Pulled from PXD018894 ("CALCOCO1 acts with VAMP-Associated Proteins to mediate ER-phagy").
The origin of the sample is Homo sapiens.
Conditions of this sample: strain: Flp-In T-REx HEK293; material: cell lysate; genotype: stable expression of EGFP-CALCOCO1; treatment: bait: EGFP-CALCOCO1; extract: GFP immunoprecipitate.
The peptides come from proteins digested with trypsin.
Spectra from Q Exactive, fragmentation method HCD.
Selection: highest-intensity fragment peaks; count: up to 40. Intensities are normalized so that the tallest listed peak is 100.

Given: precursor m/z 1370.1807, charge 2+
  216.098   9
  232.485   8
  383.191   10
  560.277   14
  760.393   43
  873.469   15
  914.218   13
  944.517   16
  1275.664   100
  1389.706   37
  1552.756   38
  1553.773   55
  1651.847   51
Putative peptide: QSLAENSGTTVVYNPYAALSIEQQR
P(correct): 0.90
Modified residues: none | Calculated mass: 2738.3511 Da | Precursor error: -1.6 ppm | Backbone bonds with an ion: 9 of 24 | From protein: Probable ATP-dependent RNA helicase DHX35 (DHX35, Q9H5Z1) | Position in protein: 27-51 | Protein's organism: Homo sapiens | Order taken from the database: Q1-S2, L3-V11, P15-A17, S20-I21, E22-R25
Assigned peaks:
mz,ion
216.098,b2+
383.191,b4-NH3+
560.277,y4+
760.393,y6+
873.469,y7+
944.517,y8+
1275.664,y11+
1389.706,y12+
1552.756,y13+
1553.773,y13+ 13C
1651.847,y14+